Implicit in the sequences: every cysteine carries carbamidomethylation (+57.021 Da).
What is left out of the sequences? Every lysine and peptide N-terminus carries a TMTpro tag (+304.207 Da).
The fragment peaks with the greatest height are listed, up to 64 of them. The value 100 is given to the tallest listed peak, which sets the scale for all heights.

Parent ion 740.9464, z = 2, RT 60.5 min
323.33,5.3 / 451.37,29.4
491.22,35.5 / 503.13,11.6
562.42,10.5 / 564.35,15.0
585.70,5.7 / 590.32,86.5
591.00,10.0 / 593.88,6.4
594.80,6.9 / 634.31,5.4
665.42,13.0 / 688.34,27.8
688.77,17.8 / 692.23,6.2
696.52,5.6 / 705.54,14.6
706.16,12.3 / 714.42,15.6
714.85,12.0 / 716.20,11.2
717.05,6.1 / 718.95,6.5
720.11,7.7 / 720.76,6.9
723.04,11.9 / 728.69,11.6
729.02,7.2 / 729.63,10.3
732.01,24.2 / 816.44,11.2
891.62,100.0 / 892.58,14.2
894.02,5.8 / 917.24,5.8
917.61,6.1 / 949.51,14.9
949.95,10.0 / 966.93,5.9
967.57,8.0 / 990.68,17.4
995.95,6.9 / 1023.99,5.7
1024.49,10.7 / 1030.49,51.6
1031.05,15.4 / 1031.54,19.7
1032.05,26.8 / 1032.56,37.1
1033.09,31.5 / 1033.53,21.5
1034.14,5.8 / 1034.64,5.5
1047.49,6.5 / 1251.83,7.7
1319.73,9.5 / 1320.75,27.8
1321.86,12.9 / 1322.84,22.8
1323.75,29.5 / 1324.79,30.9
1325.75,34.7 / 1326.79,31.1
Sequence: GEVPETLK
Reliability: very high
Molecular formula: C54[13C]14H115N11[15N]4O20
Calculated mass: 1479.8794 Da
Precursor error: -0.8 ppm
Intensity explained: 37%
Bonds covered: 5 of 7
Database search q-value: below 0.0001
Measured neutral mass: 1479.878 Da
Order taken from the database: G1-E2, P4-E5
Peaks accounted for:
451.37	y1
564.35	y2
665.42	y3
891.62	y5
990.68	y6
491.22	b2
590.32	b3
816.44	b5
917.61	b6
1030.49	b7
562.42	a3
732.01	precursor-H2O++
892.58	y5 iso1

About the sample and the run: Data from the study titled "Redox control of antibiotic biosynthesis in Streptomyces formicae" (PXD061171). The biological material was derived from Streptomyces formicae. The sample: material: whole-cell biomass; medium: SFM agar; time: 5 days growth. Digested with trypsin. Fragment spectra were generated by CID and measured on Orbitrap Eclipse. MS2 resolution: low (0.5 m/z tolerance).